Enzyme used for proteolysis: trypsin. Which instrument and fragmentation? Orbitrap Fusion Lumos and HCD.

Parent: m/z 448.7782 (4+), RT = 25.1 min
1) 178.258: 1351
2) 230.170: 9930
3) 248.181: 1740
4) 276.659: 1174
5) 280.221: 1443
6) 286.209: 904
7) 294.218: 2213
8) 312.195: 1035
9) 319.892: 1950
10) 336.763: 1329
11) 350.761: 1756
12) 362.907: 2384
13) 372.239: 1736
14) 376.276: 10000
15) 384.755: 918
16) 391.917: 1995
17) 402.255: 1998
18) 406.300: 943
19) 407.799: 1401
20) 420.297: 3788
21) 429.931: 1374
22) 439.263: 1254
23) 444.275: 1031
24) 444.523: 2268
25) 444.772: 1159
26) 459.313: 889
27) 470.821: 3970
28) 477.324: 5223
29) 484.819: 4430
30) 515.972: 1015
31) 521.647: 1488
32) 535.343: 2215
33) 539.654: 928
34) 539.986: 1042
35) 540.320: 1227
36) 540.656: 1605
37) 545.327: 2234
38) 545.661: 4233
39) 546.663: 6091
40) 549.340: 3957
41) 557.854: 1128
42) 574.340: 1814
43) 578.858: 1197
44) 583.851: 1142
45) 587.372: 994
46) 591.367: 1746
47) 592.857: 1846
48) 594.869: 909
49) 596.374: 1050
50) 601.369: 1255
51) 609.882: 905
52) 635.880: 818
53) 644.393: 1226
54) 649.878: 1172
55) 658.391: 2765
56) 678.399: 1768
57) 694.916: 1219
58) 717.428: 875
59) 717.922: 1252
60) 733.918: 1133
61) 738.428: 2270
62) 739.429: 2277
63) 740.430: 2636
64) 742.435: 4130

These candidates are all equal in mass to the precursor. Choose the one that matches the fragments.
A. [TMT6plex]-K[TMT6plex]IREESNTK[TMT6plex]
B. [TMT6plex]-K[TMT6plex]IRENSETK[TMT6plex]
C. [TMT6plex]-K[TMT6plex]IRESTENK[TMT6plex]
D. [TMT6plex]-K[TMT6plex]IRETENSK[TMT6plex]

Candidate A: [TMT6plex]-K[TMT6plex]IREESNTK[TMT6plex].

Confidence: 0.99
Marked peaks:
376.276: y1
230.170: tag ion
477.324: y2
484.819: b4-NH3++
549.340: b5-NH3++
420.297: b3-NH3++
658.391: b7++
444.523: prec-NH3++++
294.218: b1++
592.857: b6-NH3++
574.340: y3-NH3
678.399: y4
350.761: b2++
591.367: y3
372.239: b5+++
601.369: b6++
439.263: b7+++
649.878: b7-NH3++
444.772: prec-NH3++++ isotope
557.854: b5++
444.275: prec-H2O++++
286.209: b3+++
459.313: y2-H2O